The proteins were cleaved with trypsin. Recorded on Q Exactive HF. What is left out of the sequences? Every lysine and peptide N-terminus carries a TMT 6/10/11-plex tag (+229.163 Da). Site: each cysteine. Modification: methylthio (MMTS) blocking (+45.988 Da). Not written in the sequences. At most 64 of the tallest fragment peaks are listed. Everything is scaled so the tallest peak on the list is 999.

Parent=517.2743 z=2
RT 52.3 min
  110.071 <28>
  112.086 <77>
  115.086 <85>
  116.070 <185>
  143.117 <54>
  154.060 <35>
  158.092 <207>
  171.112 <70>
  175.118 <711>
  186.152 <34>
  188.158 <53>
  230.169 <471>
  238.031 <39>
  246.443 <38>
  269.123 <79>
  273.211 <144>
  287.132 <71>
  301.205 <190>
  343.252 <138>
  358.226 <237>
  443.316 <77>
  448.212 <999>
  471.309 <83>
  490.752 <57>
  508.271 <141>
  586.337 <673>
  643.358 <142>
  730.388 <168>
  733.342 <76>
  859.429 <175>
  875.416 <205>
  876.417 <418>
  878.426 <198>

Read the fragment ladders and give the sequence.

For precursor m/z 517.2743 and charge 2+: neutral mass 1032.534 Da.

The y series is read from the C-terminus and starts from water plus a proton (19.018):
y1 175.118: +156.100 = R
y 448.212: +273.094 = possibly S + W
y 733.342: +285.130 = possibly E + R, or V + W
Delta (MH+ - last y): 300.20 = A with the terminal +229.16

b ions: N-terminus first, starting mass one proton (1.007):
b1 301.205: +300.198 = A with the terminal +229.16
b2 358.226: +57.021 = G
b3 471.309: +113.083 = L/I
b4 586.337: +115.028 = D
b5 643.358: +57.021 = G
b6 730.388: +87.030 = S
b7 859.429: +129.041 = E
From the last b ion to the whole peptide (MH+ - H2O): 156.10 = R

AGLDGSER is the matched peptide, and its calculated mass is 1032.540 Da. Caveat: nothing in these steps tells L from I.

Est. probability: 99%
Matched peaks: {"y(1)": 175.118, "y(4)": 448.212, "y(7)": 733.342, "b(1)": 301.205, "b(2)": 358.226, "b(3)": 471.309, "b(4)": 586.337, "b(5)": 643.358, "b(6)": 730.388, "b(7)": 859.429, "y(1)-NH3": 158.092, "y(2)-NH3": 287.132, "a(1)": 273.211, "a(3)": 443.316, "prec-H2O(2+)": 508.271, "GL-CO internal": 143.117, "GL internal": 171.112, "immonium R-NH3": 112.086, "whole tag": 230.169}